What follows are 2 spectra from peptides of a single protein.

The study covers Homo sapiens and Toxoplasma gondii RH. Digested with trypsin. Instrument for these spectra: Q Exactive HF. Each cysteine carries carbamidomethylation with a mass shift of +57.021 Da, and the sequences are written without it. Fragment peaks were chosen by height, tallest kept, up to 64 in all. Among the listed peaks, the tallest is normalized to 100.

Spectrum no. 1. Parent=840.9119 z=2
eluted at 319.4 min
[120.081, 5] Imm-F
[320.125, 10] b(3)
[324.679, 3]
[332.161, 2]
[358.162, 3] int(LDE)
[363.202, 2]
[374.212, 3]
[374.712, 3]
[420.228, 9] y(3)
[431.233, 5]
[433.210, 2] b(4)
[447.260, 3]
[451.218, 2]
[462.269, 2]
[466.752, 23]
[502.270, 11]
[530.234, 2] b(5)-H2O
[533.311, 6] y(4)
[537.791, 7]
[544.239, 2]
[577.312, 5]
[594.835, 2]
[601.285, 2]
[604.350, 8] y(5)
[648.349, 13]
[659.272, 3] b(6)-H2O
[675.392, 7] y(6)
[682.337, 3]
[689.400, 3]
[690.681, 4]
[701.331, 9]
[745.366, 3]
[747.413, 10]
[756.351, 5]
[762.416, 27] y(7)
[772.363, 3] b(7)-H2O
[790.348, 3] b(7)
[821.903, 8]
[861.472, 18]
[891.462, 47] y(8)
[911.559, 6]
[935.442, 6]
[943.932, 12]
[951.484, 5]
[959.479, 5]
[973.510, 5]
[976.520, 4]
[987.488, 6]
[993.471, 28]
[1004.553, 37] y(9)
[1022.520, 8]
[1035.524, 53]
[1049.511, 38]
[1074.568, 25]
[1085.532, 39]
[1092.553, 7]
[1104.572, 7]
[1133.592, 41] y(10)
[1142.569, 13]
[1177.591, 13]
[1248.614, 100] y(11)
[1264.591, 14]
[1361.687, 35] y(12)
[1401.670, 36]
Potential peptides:
  DGFLDELESAALCLK 0.99

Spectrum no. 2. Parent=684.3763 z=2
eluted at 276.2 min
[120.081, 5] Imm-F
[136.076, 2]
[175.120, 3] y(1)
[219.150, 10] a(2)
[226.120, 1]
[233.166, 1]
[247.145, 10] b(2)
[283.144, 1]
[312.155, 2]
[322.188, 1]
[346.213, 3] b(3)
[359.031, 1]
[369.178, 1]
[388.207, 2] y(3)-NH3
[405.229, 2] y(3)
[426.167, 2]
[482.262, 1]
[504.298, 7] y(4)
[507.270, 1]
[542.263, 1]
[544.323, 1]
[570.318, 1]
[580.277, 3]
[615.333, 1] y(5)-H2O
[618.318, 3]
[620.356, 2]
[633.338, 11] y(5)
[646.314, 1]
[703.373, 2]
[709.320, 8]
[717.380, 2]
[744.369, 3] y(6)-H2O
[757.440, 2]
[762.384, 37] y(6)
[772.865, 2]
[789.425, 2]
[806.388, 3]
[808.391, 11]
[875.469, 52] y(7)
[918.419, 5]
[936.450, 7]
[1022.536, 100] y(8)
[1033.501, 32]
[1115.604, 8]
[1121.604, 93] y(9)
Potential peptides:
  FVVFLEEVMVR 0.99

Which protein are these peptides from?
HEAT repeat-containing protein (BN1205_024070, B9PGR6, Toxoplasma gondii).

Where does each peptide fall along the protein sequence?
FVVFLEEVMVR (650-660), DGFLDELESAALCLK (710-724).

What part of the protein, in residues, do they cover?
Residues covered: 26; residues in the protein: 1169; coverage: 2%.